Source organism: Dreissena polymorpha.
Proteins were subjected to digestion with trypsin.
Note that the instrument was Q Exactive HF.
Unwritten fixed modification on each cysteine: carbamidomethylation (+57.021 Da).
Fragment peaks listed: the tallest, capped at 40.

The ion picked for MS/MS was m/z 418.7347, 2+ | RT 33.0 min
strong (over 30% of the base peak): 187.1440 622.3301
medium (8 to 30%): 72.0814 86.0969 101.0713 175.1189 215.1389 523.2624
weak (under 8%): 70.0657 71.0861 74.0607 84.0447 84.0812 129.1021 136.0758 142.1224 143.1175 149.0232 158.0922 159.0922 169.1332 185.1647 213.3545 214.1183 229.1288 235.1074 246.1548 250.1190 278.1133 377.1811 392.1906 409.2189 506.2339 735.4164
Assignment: TLVNYAR
Est. probability: 0.99
Calculated monoisotopic mass: 835.4552 Da; From protein: Uncharacterized protein (DPMN_037633, A0A9D4MFQ2); Position in protein: 49-55; Precursor neutral mass: 835.455 Da; Order taken from the database: none
Peak labels: 72.08 is imm(V), 74.06 is a1, 86.10 is imm(L/I), 136.08 is imm(Y), 158.09 is y1-NH3, 175.12 is y1, 187.14 is a2, 214.12 is int VN, 215.14 is b2, 229.13 is y2-NH3, 235.11 is int YA, 246.15 is y2, 250.12 is int NY-CO, 278.11 is int NY, 377.18 is int VNY, 392.19 is y3-NH3, 409.22 is y3, 506.23 is y4-NH3, 523.26 is y4, 622.33 is y5, 735.42 is y6